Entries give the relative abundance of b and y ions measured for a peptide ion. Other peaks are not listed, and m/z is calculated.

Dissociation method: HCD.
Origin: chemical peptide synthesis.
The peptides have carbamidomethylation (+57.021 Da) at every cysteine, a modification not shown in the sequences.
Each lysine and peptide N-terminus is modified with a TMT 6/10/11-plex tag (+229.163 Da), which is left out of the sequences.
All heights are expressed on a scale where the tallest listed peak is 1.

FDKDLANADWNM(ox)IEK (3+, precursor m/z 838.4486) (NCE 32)
(376.276,0.23) y1
(425.265,0.02) b3^2
(482.779,0.52) b4^2
(492.266,0.13) b2
(505.318,0.33) y2
(539.321,0.10) b5^2
(574.839,0.15) b6^2
(618.402,0.23) y3
(631.861,0.23) b7^2
(667.379,0.17) b8^2
(724.893,1.00) b9^2
(765.438,0.07) y4
(817.933,0.13) b10^2
(874.954,0.30) b11^2
(879.481,0.08) y5
(948.472,0.07) b12^2
(964.550,0.07) b4
(1005.014,0.02) b13^2
(1011.540,0.03) y13^2
(1065.560,0.08) y6
(1069.535,0.03) b14^2
(1077.635,0.03) b5
(1180.587,0.07) y7
(1262.714,0.03) b7
(1333.752,0.03) b8
(1448.779,0.07) b9
(1549.788,0.02) y11

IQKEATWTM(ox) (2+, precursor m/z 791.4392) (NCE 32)
(166.053,0.11) y1
(267.101,0.22) y2
(343.254,0.20) b1
(453.180,0.06) y3
(471.313,0.10) b2
(479.310,0.27) b4^2
(514.829,0.32) b5^2
(554.228,0.02) y4
(565.353,0.94) b6^2
(658.392,0.89) b7^2
(708.916,1.00) b8^2
(828.571,0.07) b3
(957.613,0.15) b4
(1028.651,0.19) b5
(1111.566,0.03) y7
(1129.698,0.27) b6
(1239.624,0.09) y8
(1315.777,0.08) b7
(1416.825,0.02) b8

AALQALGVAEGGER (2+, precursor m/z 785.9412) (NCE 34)
(175.119,0.67) y1
(301.207,1.00) b1
(361.183,0.04) y3
(372.244,0.84) b2
(418.204,0.72) y4
(485.328,0.63) b3
(547.247,0.09) y5
(613.387,0.72) b4
(618.284,0.18) y6
(684.424,0.70) b5
(717.353,0.09) y7
(774.374,0.51) y8
(797.508,0.48) b6
(854.530,0.52) b7
(887.458,0.34) y9
(953.598,0.33) b8
(958.495,0.51) y10
(1024.635,0.21) b9
(1086.554,0.46) y11
(1153.678,0.23) b10
(1199.638,0.38) y12
(1210.699,0.03) b11
(1270.675,0.73) y13
(1396.763,0.24) b13

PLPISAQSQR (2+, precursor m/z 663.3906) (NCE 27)
(175.119,0.24) y1
(440.307,1.00) b2
(537.360,0.03) b3
(589.305,0.04) y5
(650.444,0.20) b4
(676.337,0.11) y6
(737.476,0.11) b5
(808.513,0.11) b6
(886.474,0.90) y8
(936.572,0.14) b7
(999.558,0.09) y9
(1023.604,0.06) b8
(1151.662,0.11) b9

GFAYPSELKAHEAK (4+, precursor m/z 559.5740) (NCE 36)
(287.192,0.03) b1
(357.211,0.18) y4^2
(376.276,0.25) y1
(381.241,0.03) y6^3
(418.936,0.07) y7^3
(434.260,0.22) b2
(447.313,0.51) y2
(461.950,0.03) y8^3
(490.961,0.02) y9^3
(505.297,1.00) b3
(523.312,0.37) y10^3
(553.980,0.07) b11^3
(571.358,0.23) y6^2
(576.355,0.60) y3
(577.666,0.02) y11^3
(596.994,0.08) b12^3
(620.673,0.01) b13^3
(627.900,0.20) y7^2
(650.368,0.02) y13^3
(668.361,0.92) b4
(692.422,0.17) y8^2
(713.414,0.24) y4
(726.419,0.34) b9^2
(735.938,0.37) y9^2
(761.937,0.43) b10^2
(784.451,0.77) y5
(830.467,0.02) b11^2
(852.445,0.06) b6
(865.996,0.03) y11^2
(894.988,0.01) b12^2
(901.514,0.01) y12^2
(981.488,0.13) b7
(1094.572,0.02) b8

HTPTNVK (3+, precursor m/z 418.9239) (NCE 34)
(184.118,0.10) b1^2
(234.642,0.10) b2^2
(333.692,0.12) b4^2
(367.229,0.42) b1
(376.276,1.00) y1
(390.714,0.13) b5^2
(468.277,0.60) b2
(475.344,0.37) y2
(589.387,0.50) y3
(690.435,0.17) y4
(780.420,0.06) b5

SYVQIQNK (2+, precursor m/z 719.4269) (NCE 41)
(317.202,0.47) b1
(376.276,0.30) y1
(480.266,0.67) b2
(490.319,0.31) y2
(579.334,0.50) b3
(618.377,0.38) y3
(707.393,1.00) b4
(731.461,0.26) y4
(820.477,0.24) b5
(859.520,0.22) y5
(948.535,0.15) b6
(958.588,0.08) y6
(1062.578,0.07) b7
(1121.652,0.07) y7

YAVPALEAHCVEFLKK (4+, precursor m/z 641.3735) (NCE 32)
(376.276,0.16) y1
(423.812,0.05) y3^2
(464.271,0.11) b2
(497.347,0.11) y4^2
(506.967,0.42) y8^3
(530.646,0.21) y9^3
(561.868,0.32) y5^2
(563.339,0.53) b3
(573.660,0.05) y10^3
(591.329,0.16) b9^2
(611.402,0.53) y6^2
(667.385,0.11) y13^3
(671.345,0.16) b10^2
(691.418,1.00) y7^2
(731.429,0.47) b5
(759.947,0.37) y8^2
(795.466,0.16) y9^2
(844.513,0.16) b6
(859.987,0.11) y10^2
(973.556,0.21) b7
(1000.574,0.05) y13^2
(1044.593,0.26) b8

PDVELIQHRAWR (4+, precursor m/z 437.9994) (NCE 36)
(175.119,0.21) y1
(294.672,0.01) y4^2
(361.198,0.02) y2
(363.201,0.09) y5^2
(427.231,0.18) y6^2
(432.235,0.07) y3
(442.250,1.00) b2
(483.773,0.34) y7^2
(540.315,0.39) y8^2
(541.318,0.35) b3
(588.336,0.01) y4
(604.836,0.18) y9^2
(670.361,0.22) b4
(783.445,0.03) b5